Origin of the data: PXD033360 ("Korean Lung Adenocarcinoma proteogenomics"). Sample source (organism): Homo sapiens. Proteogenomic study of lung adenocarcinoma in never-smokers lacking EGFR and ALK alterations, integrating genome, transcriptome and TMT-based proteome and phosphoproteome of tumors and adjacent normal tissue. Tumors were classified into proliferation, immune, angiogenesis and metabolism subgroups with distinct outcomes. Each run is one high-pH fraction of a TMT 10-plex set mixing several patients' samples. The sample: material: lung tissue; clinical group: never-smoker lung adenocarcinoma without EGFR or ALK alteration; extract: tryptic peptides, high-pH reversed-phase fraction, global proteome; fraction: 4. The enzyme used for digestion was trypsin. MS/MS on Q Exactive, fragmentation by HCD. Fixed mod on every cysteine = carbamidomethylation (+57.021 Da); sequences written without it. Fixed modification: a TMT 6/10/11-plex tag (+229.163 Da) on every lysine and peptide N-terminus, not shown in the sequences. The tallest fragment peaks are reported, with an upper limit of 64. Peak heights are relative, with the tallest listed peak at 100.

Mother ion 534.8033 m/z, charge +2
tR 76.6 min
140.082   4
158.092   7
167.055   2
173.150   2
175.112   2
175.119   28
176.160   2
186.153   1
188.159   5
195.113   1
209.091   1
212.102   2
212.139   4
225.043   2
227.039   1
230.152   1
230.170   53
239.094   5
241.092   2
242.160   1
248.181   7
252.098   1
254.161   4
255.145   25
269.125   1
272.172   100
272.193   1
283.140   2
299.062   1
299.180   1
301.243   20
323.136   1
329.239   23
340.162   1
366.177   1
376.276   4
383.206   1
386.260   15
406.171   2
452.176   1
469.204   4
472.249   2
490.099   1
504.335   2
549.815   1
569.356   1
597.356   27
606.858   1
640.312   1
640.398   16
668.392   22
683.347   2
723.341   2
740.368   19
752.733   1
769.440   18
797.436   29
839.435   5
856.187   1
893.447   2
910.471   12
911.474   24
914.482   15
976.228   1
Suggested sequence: VGPNAEPR (confidence 99%)
Calculated mass: 1067.5926 Da
Precursor mass error: -0.6 ppm
Explained intensity: 76%
Backbone bonds with an ion: 6 of 7
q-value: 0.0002
Species: Homo sapiens
Neutral mass: 1067.592 Da
Labelled peaks:
- 158.092: y1-NH3+
- 175.119: y1+
- 212.102: internal PN
- 230.170: intact tag
- 254.161: y2-H2O+
- 255.145: y2-NH3+
- 269.125: internal GPN
- 272.172: y2+
- 283.140: internal PNA
- 301.243: a1+
- 329.239: b1+
- 340.162: internal GPNA
- 383.206: y3-H2O+
- 386.260: b2+
- 472.249: y4+
- 597.356: b4+
- 640.398: a5+
- 668.392: b5+
- 683.347: y6+
- 723.341: y7-NH3+
- 740.368: y7+
- 769.440: a6+
- 797.436: b6+